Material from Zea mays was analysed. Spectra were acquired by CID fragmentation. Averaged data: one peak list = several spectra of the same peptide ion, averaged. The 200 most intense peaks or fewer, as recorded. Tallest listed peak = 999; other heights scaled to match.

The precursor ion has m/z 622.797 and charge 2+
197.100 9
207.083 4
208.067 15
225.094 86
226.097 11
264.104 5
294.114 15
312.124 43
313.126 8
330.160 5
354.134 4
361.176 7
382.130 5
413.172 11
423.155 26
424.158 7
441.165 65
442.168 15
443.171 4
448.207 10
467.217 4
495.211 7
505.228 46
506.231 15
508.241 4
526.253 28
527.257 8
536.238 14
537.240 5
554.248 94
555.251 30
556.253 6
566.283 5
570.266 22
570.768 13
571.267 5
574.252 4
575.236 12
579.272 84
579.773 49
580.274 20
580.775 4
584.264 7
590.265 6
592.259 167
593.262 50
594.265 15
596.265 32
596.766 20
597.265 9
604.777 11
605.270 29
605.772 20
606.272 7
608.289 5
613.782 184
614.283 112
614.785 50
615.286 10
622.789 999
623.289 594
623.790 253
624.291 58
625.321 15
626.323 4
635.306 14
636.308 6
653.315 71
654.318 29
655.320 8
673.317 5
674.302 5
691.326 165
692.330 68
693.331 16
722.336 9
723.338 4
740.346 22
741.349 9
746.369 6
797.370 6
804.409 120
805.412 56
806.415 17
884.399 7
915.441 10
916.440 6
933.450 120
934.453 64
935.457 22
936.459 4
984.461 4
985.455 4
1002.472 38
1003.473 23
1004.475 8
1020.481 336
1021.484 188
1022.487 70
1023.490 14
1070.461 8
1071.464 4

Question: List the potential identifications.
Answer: SHSELVSGSGER
Estimated confidence: 99%
Competing matches: none found

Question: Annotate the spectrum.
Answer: a(2) (197.100) | b(2)-H2O (207.083) | b(2) (225.094) | b(2) isotope (226.097) | b(3)-H2O (294.114) | b(3) (312.124) | b(3) isotope (313.126) | internal-SEL (330.160) | internal-HSE (354.134) | y(3) (361.176) | a(4) (413.172) | b(4)-H2O (423.155) | b(4)-H2O isotope (424.158) | b(4) (441.165) | b(4) isotope (442.168) | b(4) 2nd isotope (443.171) | y(4) (448.207) | internal-HSEL (467.217) | y(5) (505.228) | y(5) isotope (506.231) | a(5) (526.253) | a(5) isotope (527.257) | b(5)-H2O (536.238) | b(5)-H2O isotope (537.240) | b(5) (554.248) | b(5) isotope (555.251) | b(5) 2nd isotope (556.253) | y(11)-H2O 2+ (570.266) | y(11)-H2O 2+ isotope (570.768) | y(11)-H2O 2+ 2nd isotope (571.267) | y(6)-H2O (574.252) | y(6)-NH3 (575.236) | y(11) 2+ (579.272) | y(11) 2+ isotope (579.773) | y(11) 2+ 2nd isotope (580.274) | y(11) 2+ 3rd isotope (580.775) | y(6) (592.259) | y(6) isotope (593.262) | y(6) 2nd isotope (594.265) | prec-H2O 2+ (613.782) | prec-H2O 2+ isotope (614.283) | prec-H2O 2+ 2nd isotope (614.785) | prec-H2O 2+ 3rd isotope (615.286) | prec 2+ (622.789) | prec 2+ isotope (623.289) | prec 2+ 2nd isotope (623.790) | prec 2+ 3rd isotope (624.291) | a(6) (625.321) | a(6) isotope (626.323) | b(6)-H2O (635.306) | b(6)-H2O isotope (636.308) | b(6) (653.315) | b(6) isotope (654.318) | b(6) 2nd isotope (655.320) | y(7)-H2O (673.317) | y(7)-NH3 (674.302) | y(7) (691.326) | y(7) isotope (692.330) | y(7) 2nd isotope (693.331) | b(7)-H2O (722.336) | b(7)-H2O isotope (723.338) | b(7) (740.346) | b(7) isotope (741.349) | b(8) (797.370) | y(8) (804.409) | y(8) isotope (805.412) | y(8) 2nd isotope (806.415) | b(9) (884.399) | y(9)-H2O (915.441) | y(9)-H2O isotope (916.440) | y(9) (933.450) | y(9) isotope (934.453) | y(9) 2nd isotope (935.457) | y(9) 3rd isotope (936.459) | y(10)-H2O (1002.472) | y(10)-H2O isotope (1003.473) | y(10)-H2O 2nd isotope (1004.475) | y(10) (1020.481) | y(10) isotope (1021.484) | y(10) 2nd isotope (1022.487) | y(10) 3rd isotope (1023.490) | b(11) (1070.461) | b(11) isotope (1071.464)

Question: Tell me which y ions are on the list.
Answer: y3, y4, y5, y6, y7, y8, y9, y10 and y11.